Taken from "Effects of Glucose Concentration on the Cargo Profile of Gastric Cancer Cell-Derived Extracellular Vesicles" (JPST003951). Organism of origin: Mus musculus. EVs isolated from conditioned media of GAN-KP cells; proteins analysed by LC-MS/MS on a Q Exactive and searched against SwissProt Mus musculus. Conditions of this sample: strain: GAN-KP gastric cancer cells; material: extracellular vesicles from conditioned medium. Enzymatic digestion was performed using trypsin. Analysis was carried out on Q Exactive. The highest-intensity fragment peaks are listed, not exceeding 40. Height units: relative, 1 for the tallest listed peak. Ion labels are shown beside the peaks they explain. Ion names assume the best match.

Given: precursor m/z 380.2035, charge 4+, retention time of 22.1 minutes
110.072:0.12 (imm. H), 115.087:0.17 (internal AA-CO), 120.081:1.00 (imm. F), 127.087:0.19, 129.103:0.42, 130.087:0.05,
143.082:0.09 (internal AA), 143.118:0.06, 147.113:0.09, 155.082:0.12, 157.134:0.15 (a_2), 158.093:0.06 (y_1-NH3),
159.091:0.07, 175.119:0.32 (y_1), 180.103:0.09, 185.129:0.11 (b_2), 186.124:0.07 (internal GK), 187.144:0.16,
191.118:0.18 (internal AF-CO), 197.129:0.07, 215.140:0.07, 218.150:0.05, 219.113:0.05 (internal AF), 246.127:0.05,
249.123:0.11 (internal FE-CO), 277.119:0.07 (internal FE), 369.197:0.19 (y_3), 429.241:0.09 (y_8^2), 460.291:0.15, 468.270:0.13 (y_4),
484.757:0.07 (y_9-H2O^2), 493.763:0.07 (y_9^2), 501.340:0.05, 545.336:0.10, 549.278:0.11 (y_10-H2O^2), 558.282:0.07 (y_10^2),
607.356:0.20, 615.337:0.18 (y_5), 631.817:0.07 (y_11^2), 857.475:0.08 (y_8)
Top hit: IAAFEEGGKFVGHR, 99%
Formula: C69H104N20O19
Share of listed intensity explained: 64%
Backbone bonds with an ion: 9 of 13
Source protein: 1-phosphatidylinositol 4,5-bisphosphate phosphodiesterase beta-3 (Plcb3, P51432)
Residues: 797-810
Order not shown by the fragments: I1-A2, G7-K9, G12-H13